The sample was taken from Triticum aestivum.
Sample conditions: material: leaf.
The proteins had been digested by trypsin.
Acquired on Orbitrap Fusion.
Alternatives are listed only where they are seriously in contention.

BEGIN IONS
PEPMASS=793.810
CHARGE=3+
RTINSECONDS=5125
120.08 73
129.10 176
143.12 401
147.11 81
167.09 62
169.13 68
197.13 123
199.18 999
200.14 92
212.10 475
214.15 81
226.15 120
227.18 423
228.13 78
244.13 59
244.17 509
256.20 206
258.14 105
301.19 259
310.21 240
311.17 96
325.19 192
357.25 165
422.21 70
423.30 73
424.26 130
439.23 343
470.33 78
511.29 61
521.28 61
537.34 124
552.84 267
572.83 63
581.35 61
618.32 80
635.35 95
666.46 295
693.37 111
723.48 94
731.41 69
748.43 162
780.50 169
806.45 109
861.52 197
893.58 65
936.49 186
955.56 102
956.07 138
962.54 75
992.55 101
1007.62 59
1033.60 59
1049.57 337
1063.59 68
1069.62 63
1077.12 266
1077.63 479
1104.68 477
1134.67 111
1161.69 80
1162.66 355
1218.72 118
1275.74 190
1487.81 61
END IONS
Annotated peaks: 147.11 y1; 244.17 y2; 357.25 y3; 470.33 y4; 666.46 y6; 780.50 y7; 893.58 y8; 1007.62 y9; 1104.68 y10; 552.84 y10(2+); 1033.60 y20(2+); 1077.12 y21(2+); 227.18 b2; 1063.59 b11; 1162.66 b12; 1275.74 b13; 129.10 y1-18; 226.15 y2-18; 572.83 b12-18(2+); 199.18 a2; 1134.67 a12; 169.13 int PV-28; 197.13 int PV; 200.14 int NI-28; 212.10 int PN; 228.13 int NI; 244.13 int SGV; 258.14 int LSG; 310.21 int VIP; 311.17 int NPV; 325.19 int IPN; 423.30 int PVLL; 424.26 int VIPN; 439.23 int PNIN; 1077.63 y21(2+) 13C
Top candidate: LLSGVTIAH(+57.02)GGVIPNINPVLLPK (65%)